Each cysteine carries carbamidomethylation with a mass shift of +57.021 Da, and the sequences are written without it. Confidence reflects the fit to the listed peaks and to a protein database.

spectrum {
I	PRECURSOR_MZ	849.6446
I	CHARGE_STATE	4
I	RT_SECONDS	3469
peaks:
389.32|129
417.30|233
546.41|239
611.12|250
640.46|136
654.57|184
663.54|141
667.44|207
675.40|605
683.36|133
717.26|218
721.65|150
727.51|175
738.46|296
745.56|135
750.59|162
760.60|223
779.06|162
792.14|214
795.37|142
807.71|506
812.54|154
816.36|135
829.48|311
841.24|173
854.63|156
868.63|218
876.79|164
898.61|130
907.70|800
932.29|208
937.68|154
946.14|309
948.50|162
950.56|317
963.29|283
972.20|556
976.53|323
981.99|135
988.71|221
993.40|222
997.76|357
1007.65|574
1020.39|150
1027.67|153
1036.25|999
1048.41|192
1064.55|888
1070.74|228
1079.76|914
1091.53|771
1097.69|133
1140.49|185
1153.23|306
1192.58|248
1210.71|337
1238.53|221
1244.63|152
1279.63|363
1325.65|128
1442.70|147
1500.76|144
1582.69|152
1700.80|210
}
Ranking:
* FQRENPGFDFSGAEISGNYSKGGPDFSSLER	99%
Modifications: none
Theoretical neutral mass: 3394.5491 Da
Error: +0.1 ppm
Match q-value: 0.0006
Species: Pogona vitticeps
Order not fixed by the main ion series: F1-E4, P6-G7, G12-A13, S16-G17, P24-D25, F26-S28, L29-R31
Assigned peaks: {"417.30": "y3", "546.41": "b9++", "640.46": "y12++", "663.54": "b11++", "675.40": "b5", "727.51": "b13++", "738.46": "y6", "779.06": "y14++", "792.14": "b14++", "807.71": "y15++ or y23+++", "816.36": "b23+++", "829.48": "b7", "898.61": "y17-H2O++", "907.70": "y17++", "946.14": "y27+++", "948.50": "a8", "950.56": "y8", "972.20": "y18++", "976.53": "b8", "1007.65": "y19++ or y9", "1036.25": "y20++", "1064.55": "y10", "1070.74": "y21-H2O++", "1079.76": "y21++", "1091.53": "b9", "1153.23": "y22++", "1192.58": "y11", "1210.71": "y23++", "1238.53": "b10", "1279.63": "y12", "1325.65": "b11", "1442.70": "y13", "1582.69": "b14", "1700.80": "y16"}

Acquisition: The sample material stems from Pogona vitticeps. Digestion enzyme: trypsin. MS instrument: Orbitrap Fusion Lumos. Fragment m/z values are accurate only to about 0.5.